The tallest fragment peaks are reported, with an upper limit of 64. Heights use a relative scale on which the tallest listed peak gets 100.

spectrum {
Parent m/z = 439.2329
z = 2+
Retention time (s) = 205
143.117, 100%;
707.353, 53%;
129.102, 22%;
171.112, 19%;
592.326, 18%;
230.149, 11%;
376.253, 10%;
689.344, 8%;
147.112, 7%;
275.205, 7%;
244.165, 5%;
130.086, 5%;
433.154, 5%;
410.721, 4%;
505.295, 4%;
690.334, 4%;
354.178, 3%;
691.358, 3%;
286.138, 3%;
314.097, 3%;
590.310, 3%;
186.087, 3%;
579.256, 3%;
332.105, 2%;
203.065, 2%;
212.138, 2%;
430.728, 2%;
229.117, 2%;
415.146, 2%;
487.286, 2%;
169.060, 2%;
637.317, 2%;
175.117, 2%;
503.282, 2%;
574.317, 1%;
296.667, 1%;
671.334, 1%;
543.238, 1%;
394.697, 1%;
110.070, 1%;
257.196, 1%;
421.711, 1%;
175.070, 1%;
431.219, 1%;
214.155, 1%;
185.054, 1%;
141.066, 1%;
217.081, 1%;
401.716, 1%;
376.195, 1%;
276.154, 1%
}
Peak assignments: [(147.112, "y1"), (275.205, "y2"), (376.253, "y3"), (505.295, "y4"), (592.326, "y5"), (296.667, "y5 2+"), (707.353, "y6"), (354.178, "y6 2+"), (410.721, "y7 2+"), (171.112, "b2"), (286.138, "b3"), (129.102, "y1-H2O"), (130.086, "y1-NH3"), (257.196, "y2-H2O"), (487.286, "y4-H2O"), (574.317, "y5-H2O"), (689.344, "y6-H2O"), (401.716, "y7-H2O 2+"), (143.117, "a2"), (175.070, "internal DS-CO"), (185.054, "internal DS-H2O"), (203.065, "internal DS"), (212.138, "internal TK-H2O"), (217.081, "internal SE"), (229.117, "internal LD"), (230.149, "internal TK"), (314.097, "internal DSE-H2O"), (332.105, "internal DSE"), (433.154, "internal DSET")]
Peptide call: GLDSETKK - secure, 99%
Modified residues: none | Chemical formula: C36H64N10O15 | Calculated mass: 876.4553 Da | Mass error: -4.6 ppm | From protein: M-phase phosphoprotein 6 (MPHOSPH6, Q99547) | Protein positions: 22-29 | Taxon: Homo sapiens | Order not shown by the fragments: none

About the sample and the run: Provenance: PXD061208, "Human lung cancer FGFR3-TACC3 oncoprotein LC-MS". Organism(s): Homo sapiens. The study looks for interaction partners that may mediate oncogenesis driven by the FGFR3-TACC3 fusion in lung cancer. FLAG immunoprecipitates from A549 cells expressing FGFR3 or one of two FGFR3-TACC3 fusion variants (FTS, FTL) were analysed by label-free quantitative proteomics. The sample: strain: A549; material: cell lysate immunoprecipitate; extract: anti-FLAG immunoprecipitation. Proteolytic enzyme: trypsin. The instrument was Orbitrap Exploris 480, and the fragmentation method was HCD.